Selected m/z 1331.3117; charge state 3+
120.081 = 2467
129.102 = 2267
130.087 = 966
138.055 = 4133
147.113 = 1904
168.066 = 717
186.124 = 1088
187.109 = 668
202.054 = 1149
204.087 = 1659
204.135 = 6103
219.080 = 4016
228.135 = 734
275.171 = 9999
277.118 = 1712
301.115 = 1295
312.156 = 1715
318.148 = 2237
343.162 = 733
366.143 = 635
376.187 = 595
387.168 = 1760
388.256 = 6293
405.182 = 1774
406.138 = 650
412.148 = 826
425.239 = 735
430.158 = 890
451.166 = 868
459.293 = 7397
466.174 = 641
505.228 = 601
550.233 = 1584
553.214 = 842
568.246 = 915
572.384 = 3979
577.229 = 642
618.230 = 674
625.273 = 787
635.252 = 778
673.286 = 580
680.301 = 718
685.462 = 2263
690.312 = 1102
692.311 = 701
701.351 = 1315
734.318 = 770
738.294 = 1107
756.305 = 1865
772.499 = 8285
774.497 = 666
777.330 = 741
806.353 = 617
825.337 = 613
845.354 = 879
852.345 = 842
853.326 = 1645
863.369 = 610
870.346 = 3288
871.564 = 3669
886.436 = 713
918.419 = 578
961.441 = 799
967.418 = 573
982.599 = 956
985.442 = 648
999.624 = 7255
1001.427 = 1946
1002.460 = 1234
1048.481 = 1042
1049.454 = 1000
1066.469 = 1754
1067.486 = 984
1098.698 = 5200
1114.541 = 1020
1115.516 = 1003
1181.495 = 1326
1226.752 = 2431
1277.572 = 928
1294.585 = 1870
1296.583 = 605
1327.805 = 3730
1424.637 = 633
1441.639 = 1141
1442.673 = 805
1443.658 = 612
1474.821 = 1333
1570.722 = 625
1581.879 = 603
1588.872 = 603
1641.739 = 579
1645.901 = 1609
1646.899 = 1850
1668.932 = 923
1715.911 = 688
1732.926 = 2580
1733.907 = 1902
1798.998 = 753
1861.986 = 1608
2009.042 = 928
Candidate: AM(ox)VSYGMNPVDLFEANDLFESGNM(ox)TQVQVSLLALAGK
Certainty: 99%
Theoretical neutral mass: 3990.9053 Da
Mass error: +2.0 ppm
Explained intensity: 79%
Bonds covered: 33 of 36
Stretches of unproven order: A1-M2, N16-L18
Peak assignments: 120.081: immonium F; 129.102: y1-H2O; 130.087: y1-NH3; 147.113: y1; 186.124: y2-H2O; 187.109: y2-NH3; 204.135: y2; 219.080: b2; 228.135: internal QV; 275.171: y3; 277.118: internal FE; 301.115: internal AND; 312.156: internal PVD; 318.148: b3; 343.162: internal NDL; 376.187: internal DLF; 387.168: b4-H2O; 388.256: y4; 405.182: b4; 406.138: internal SGNM(ox); 425.239: internal PVDL; 430.158: internal EAND; 459.293: y5; 466.174: internal YGMN; 505.228: internal DLFE; 550.233: b5-H2O; 568.246: b5; 572.384: y6; 625.273: b6; 685.462: y7; 692.311: b7-CH4SO; 701.351: internal PVDLFE; 738.294: b7-H2O; 756.305: b7; 772.499: y8; 806.353: b8-CH4SO; 852.345: b8-H2O; 853.326: b8-NH3; 870.346: b8; 871.564: y9; 967.418: b9; 982.599: y10-NH3; 999.624: y10; 1049.454: b10-NH3; 1066.469: b10; 1098.698: y11; 1181.495: b11; 1226.752: y12; 1277.572: b12-NH3; 1294.585: b12; 1327.805: y13; 1424.637: b13-NH3; 1441.639: b13; 1474.821: y14; 1570.722: b14; 1588.872: y15; 1641.739: b15; 1645.901: y16; 1646.899: y16 M+1; 1668.932: y17-CH4SO; 1715.911: y17-NH3; 1732.926: y17; 1861.986: y18; 2009.042: y19

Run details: Recorded for this sample: strain: H9c2. Enzymatic digestion was performed using trypsin. Peptides were fragmented with HCD.